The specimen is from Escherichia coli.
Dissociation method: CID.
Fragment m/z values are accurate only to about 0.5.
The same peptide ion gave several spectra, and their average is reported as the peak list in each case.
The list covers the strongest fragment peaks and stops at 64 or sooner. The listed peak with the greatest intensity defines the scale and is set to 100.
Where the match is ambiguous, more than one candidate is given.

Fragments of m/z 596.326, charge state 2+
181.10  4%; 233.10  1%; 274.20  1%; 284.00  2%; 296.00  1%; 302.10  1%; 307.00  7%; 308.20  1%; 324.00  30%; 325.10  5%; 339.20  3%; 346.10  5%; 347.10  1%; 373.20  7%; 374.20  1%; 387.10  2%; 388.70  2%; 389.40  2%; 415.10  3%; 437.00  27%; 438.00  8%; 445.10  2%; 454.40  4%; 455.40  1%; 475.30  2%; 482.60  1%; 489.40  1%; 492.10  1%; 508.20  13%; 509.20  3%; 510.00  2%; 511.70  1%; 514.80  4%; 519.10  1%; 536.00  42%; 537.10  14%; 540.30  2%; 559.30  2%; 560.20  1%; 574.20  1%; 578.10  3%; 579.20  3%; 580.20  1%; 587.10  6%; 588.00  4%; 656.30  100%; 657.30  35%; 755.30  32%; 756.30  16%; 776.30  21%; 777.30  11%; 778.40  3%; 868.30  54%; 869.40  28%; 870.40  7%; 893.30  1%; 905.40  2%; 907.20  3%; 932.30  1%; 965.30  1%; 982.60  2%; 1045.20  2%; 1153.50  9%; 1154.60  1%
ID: YC(cam)LVPGEILK [99%]
Molecular formula: C55H90N12O15S
Theoretical neutral mass: 1190.6369 Da
Explained intensity: 76%
Backbone bonds with an ion: 5 of 9
Taxon: Escherichia coli
Order not shown by the fragments: P5-E7, I8-K10
Ion assignments: 656.30: y6; 868.30: y8; 536.00: b4; 657.30: y6 isotope; 755.30: y7; 324.00: b2; 869.40: y8 isotope; 437.00: b3; 756.30: y7 isotope; 537.10: b4 isotope; 508.20: a4; 438.00: b3 isotope; 373.20: y3; 307.00: b2-NH3; 587.10: p-H2O++; 514.80: y9++; 374.20: y3 isotope